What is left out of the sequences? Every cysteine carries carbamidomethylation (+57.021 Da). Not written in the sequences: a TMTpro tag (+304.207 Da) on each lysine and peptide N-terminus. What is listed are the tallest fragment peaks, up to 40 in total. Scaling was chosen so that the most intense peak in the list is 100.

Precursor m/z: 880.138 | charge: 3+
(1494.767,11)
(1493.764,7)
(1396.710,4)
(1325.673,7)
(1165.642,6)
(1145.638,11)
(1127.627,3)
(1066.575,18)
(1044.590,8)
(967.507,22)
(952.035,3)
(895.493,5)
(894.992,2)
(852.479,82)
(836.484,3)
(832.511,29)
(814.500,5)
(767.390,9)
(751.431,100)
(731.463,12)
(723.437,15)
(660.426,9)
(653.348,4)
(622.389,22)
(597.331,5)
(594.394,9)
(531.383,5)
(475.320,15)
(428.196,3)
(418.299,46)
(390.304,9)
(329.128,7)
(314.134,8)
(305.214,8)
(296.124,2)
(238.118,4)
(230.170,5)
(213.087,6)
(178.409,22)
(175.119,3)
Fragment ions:
175.12,y1 +R
653.35,y6
767.39,y7 +N
967.51,y9 +SL
1066.58,y10 +V
1165.64,y11 +V
1325.67,y12 +C
1396.71,y13 +A
1493.76,y14 +P
418.30,b1 +L
531.38,b2 +L
660.43,b3 +E
731.46,b4 +A
832.51,b5 +T
1044.59,b7 +PD
1145.64,b8 +T
814.50,b5-18
1127.63,b8-18
390.30,a1
296.12,int TPD-18
314.13,int TPD
329.13,int PAC
428.20,int PACV
305.21,cleaved tag
1494.77,y14 iso1
Suggested sequence: LLEATPDTPACVVSLNGNHAVR - high
PTMs: only the fixed ones
Molecular formula: C107[13C]7H189N31[15N]2O36S
Calculated monoisotopic mass: 2637.3869 Da
Backbone bonds with an ion: 15 of 21
From protein: ATP-dependent 6-phosphofructokinase, platelet type (PFKP, Q01813)
Protein's organism: Homo sapiens
Neutral mass: 2637.392 Da
Termini: one end was not made by the enzyme
Residues whose order the peaks leave open: P6-D7, S14-L15, G17-V21

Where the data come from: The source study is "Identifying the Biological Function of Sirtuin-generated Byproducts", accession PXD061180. Material from Homo sapiens was analysed. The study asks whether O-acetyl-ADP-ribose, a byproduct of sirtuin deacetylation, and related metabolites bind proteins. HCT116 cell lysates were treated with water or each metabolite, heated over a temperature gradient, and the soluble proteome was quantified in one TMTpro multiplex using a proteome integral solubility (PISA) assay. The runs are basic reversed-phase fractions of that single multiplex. Sample details: strain: HCT116; material: cell lysate; extract: soluble fraction after 48-58 °C heat gradient; multiplexed treatments: water control, O-acetyl-ADP-ribose, ADP-ribose, nicotinamide, NAD, AMP (1 mM each). enzyme=trypsin. Note that the data were acquired on Orbitrap Fusion Lumos with HCD fragmentation.